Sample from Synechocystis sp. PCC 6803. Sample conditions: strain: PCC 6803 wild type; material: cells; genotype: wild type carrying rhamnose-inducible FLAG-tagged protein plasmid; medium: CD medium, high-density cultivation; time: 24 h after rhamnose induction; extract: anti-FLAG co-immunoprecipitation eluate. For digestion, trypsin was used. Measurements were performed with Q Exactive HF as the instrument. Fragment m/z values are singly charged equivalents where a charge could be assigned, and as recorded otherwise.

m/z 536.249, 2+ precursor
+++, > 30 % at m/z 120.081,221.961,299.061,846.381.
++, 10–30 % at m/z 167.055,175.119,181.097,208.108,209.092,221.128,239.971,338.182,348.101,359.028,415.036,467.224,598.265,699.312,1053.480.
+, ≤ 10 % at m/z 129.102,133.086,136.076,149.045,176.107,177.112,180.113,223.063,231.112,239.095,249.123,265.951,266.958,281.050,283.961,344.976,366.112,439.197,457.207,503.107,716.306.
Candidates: {"QPFTMEYR": "almost certain"}
Chemical formula: C48H70N12O14S; Theoretical neutral mass: 1070.4855 Da; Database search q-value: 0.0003; Source protein: Sll1687 protein (sll1687, P73713); Protein positions: 158-165; Observed mass: 1070.483 Da; Order taken from the database: Q1-P2
Annotation: 846.381: y6 | 120.081: immonium F | 338.182: y2 | 208.108: b2-H2O | 598.265: y4 | 699.312: y5 | 209.092: b2-NH3 | 175.119: y1 | 467.224: y3 | 716.306: b6-H2O | 457.207: b4-NH3 | 136.076: immonium Y